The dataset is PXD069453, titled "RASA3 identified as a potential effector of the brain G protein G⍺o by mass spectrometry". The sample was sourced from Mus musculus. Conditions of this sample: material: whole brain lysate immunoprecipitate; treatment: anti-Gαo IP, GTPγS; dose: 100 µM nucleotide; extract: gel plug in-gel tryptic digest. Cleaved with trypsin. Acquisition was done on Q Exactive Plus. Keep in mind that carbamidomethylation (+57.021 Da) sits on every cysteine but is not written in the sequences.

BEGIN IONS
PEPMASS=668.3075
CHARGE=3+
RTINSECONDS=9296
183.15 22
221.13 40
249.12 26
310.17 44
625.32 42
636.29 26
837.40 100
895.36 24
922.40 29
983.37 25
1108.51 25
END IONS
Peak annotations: 310.17 [y2]; 625.32 [y5]; 837.40 [y7]; 249.12 [b2]; 922.40 [b7]; 221.13 [a2]
Best candidate: TFDEWKDMIPDLSDYK
Certainty: probable
Alternatives: none in contention
Formula: C91H131N19O30S
Calculated monoisotopic mass: 2001.9030 Da
Intensity explained: 70%
Neutral mass: 2001.901 Da
Order not fixed by the main ion series: T1-F2, D3-D7, M8-I9, P10-D11, L12-D14, Y15-K16